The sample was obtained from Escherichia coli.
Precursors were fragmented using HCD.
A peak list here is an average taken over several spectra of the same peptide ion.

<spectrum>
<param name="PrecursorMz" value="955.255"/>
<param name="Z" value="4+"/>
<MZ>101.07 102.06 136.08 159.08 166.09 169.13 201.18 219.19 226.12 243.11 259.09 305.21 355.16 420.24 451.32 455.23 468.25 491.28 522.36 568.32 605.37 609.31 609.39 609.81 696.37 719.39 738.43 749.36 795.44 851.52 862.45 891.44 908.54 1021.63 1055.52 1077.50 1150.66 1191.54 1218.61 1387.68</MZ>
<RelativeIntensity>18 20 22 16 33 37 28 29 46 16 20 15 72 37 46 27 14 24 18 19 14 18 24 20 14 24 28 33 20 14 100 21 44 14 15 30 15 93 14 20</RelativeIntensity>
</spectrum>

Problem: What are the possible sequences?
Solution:
  (+304.21)-DALN(+0.98)GDGENPVPASQAIQVMELIELGIESAK(+304.21), probability 99%

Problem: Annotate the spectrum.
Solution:
451.32 → y1
522.36 → y2
609.39 → y3
738.43 → y4
851.52 → y5
908.54 → y6
1021.63 → y7
1150.66 → y8
420.24 → b1
491.28 → b2
719.39 → b4
891.44 → b6
1077.50 → b8
1191.54 → b9
1387.68 → b11
455.23 → int. PASQA
568.32 → int. PASQAI
101.07 → imm(Q)
102.06 → imm(E)
305.21 → intact tag

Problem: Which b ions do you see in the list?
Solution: b1, b2, b4, b6, b8, b9 and b11.

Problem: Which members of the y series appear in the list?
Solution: y1, y2, y3, y4, y5, y6, y7 and y8.

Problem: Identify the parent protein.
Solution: Uncharacterized oxidoreductase YdgJ (ydgJ, P77376), residues 308 to 338.